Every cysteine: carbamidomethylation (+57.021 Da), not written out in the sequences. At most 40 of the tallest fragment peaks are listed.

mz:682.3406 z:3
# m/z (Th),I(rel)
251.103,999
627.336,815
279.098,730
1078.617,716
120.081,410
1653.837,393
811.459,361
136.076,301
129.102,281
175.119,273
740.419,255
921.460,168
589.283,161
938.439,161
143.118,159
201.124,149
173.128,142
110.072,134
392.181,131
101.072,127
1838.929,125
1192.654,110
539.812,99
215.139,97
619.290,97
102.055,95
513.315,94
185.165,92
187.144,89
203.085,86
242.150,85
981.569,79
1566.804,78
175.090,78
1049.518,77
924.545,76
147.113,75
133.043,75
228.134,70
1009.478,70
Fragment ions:
y1: 175.12
y5: 627.34
y6: 740.42
y7: 811.46
y8: 924.55
y9: 981.57
y10: 1078.62
y10^2: 539.81
y11: 1192.65
y15: 1566.80
y16: 1653.84
b2: 279.10
b3: 392.18
a2: 251.10
int(LS-28): 173.13
int(LS): 201.12
int(GLA): 242.15
Imm-E: 102.06
Imm-H: 110.07
Imm-F: 120.08
Imm-Y: 136.08
Peptide call: DYLSSASENPGLALPFAHR [99%]
Mods: none; Elemental formula: C91H137N25O29; Explained intensity: 75%; Cleavages seen: 11 of 18; Protein: Unconventional myosin-Ig (MYO1G, Q5ZMC2); Location: 827-845

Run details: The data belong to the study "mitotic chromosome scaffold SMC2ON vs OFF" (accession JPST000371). Taxonomy: Gallus gallus. Experimental condition: material: mitotic chromosome scaffold; silac mix: SMC2 on versus SMC2 off. The proteins underwent trypsin digestion. Instrument used: LTQ Orbitrap Velos.